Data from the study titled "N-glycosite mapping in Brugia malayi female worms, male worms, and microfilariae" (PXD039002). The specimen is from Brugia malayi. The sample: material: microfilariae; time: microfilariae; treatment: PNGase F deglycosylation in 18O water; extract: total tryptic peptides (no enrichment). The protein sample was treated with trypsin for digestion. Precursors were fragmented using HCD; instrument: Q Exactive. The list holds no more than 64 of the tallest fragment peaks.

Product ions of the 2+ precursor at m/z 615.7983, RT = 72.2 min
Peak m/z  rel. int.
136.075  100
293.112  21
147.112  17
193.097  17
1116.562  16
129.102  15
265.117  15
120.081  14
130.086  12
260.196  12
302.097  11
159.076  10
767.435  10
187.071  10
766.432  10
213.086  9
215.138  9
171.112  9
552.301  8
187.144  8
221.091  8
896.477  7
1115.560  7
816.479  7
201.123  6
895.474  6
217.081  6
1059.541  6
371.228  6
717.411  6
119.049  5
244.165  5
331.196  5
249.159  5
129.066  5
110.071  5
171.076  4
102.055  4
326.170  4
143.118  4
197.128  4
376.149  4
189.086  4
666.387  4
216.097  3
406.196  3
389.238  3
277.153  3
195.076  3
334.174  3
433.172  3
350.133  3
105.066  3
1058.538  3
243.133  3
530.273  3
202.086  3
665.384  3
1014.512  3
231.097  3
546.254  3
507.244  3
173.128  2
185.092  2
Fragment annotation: 102.055 -> Imm-E, 120.081 -> Imm-F, 129.102 -> y1-H2O, 130.086 -> y1-NH3, 136.075 -> Imm-Y, 147.112 -> y1, 189.086 -> a2, 217.081 -> b2, 334.174 -> y5-H2O 2+, 406.196 -> int. LYE, 895.474 -> y7-H2O, 1014.512 -> y8
Sequences that fit:
1) TDTDLYEFVK, 0.60
2) something unlisted, 0.40
Neutral mass: 1229.582 Da
Apparently also in the isolation window: IGYETIYEIK [z=2] - 171.112 -> b2, 260.196 -> y2, 389.238 -> y3, 552.301 -> y4, 665.384 -> y5, 766.432 -> y6, 1058.538 -> y8, 1115.560 -> y9